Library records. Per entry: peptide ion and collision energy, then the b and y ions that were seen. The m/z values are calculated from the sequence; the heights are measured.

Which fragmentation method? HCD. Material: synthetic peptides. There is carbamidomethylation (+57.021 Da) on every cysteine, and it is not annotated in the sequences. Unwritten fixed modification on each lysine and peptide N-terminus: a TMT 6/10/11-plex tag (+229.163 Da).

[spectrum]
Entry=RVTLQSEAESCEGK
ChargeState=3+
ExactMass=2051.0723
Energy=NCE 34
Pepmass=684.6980
#m/z|Intensity|Ion
193.639|200|b1++
293.697|200|b3++
350.239|400|b4++
361.689|1500|y4++
376.276|2400|y1
386.271|300|b1
405.205|500|y5++
414.269|1801|b5++
433.297|8398|y2
457.785|1300|b6++
522.306|7500|b7++
557.825|4600|b8++
562.340|6201|y3
622.346|10000|b9++
665.862|3201|b10++
699.471|600|b4
722.370|3899|y4
745.877|1400|b11++
809.402|5601|y5
810.398|3501|b12++
827.530|500|b5
914.562|300|b6
938.445|1700|y6
1009.482|1200|y7
1043.605|1000|b7
1114.642|600|b8
1225.557|400|y9
1243.684|400|b9

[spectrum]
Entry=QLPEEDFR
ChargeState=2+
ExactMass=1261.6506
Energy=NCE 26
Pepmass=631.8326
#m/z|Intensity|Ion
175.119|300|y1
322.187|10000|y2
358.229|700|b1
437.214|300|y3
471.313|1200|b2
566.257|400|y4
697.408|500|b4
792.352|600|y6
826.451|300|b5
905.436|300|y7
941.478|6499|b6
1088.546|200|b7

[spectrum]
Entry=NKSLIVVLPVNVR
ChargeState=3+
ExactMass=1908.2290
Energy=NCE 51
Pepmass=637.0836
#m/z|Intensity|Ion
175.119|5200|y1
274.187|1100|y2
292.679|100|y5++
344.213|1899|b1
351.239|2000|b2++
388.230|900|y3
394.755|6401|b3++
451.297|10000|b4++
487.299|700|y4
507.839|8501|b5++
557.373|5298|b6++
584.352|3501|y5
606.908|1300|b7++
697.436|1200|y6
701.471|500|b2
761.510|100|b10++
788.503|900|b3
796.504|1100|y7
895.572|900|y8
901.587|900|b4
1008.656|400|y9
1014.671|600|b5
1113.740|200|b6
1121.740|100|y10
1208.772|100|y11